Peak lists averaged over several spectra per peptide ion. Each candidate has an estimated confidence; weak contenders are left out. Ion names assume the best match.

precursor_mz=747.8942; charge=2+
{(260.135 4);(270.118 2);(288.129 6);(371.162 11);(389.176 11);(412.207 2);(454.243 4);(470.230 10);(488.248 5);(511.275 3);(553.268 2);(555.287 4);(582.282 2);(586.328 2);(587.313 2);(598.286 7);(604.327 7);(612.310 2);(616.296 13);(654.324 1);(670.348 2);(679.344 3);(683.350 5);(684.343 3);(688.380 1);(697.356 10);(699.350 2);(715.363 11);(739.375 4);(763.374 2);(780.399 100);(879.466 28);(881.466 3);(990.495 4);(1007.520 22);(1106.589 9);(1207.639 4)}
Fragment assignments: y4 454.243, y5 555.287, y6 612.310, y7 683.350, y8 780.399, y9 879.466, y10 1007.520, y11 1106.589, y12 1207.639, y12^2+ 604.327, y13^2+ 697.356, b2 288.129, b3 389.176, b4 488.248, b5 616.296, b6 715.363, y8-17 763.374, y10-17 990.495, b2-18 270.118, b3-18 371.162, b4-18 470.230, b5-18 598.286, a2 260.135, precursor-17^2+ 739.375, y7 iso1 684.343
Plausible peptides:
  TWTVQVPAGTAHAR (prob. 99%)
Molecular formula: C66H103N21O19
Calculated monoisotopic mass: 1493.7739 Da
Matched intensity: 92%
Bond coverage: 10 of 13
Order not fixed by the main ion series: A11-R14

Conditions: Taxon: Zea mays. The data were collected using CID fragmentation.